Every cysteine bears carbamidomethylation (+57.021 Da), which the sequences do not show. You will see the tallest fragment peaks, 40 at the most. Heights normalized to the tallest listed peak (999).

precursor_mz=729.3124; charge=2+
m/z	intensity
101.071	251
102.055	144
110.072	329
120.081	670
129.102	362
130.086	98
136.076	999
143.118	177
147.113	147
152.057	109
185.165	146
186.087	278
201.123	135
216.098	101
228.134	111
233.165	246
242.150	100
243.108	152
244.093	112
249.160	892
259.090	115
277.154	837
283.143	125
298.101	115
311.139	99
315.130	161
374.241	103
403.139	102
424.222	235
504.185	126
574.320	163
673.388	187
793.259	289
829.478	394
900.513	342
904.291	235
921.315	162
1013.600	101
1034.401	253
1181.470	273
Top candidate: LYFLQCETCHS
Estimated confidence: very high, 99%
Lower-ranked matches: -
Monoisotopic mass: 1456.6115 Da; Precursor mass error: -0.9 ppm; Intensity explained: 63%; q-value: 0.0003; From protein: Eukaryotic translation initiation factor 2 subunit 2 (Eif2s2, Q99L45); Position in protein: 295-305; Specificity: one end was not made by the enzyme
Fragment matches:
* 243.11 = y2
* 403.14 = y3
* 504.19 = y4
* 793.26 = y6
* 921.32 = y7
* 1034.40 = y8
* 1181.47 = y9
* 277.15 = b2
* 424.22 = b3
* 904.29 = y7-NH3
* 249.16 = a2
* 242.15 = LQ internal
* 283.14 = YF-CO internal
* 311.14 = YF internal
* 101.07 = Q immonium
* 102.06 = E immonium
* 110.07 = H immonium
* 120.08 = F immonium
* 136.08 = Y immonium

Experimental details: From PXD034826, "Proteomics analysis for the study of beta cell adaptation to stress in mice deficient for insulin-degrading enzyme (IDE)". Derived from Mus musculus. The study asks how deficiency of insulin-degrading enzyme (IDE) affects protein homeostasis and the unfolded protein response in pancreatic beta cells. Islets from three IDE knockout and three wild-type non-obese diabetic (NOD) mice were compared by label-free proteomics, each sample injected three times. The sample: strain: NOD; material: pancreatic islets. Protease for the digest: trypsin. The instrument used was timsTOF. Where isotope peaks gave a fragment's charge, it was converted to its singly charged m/z.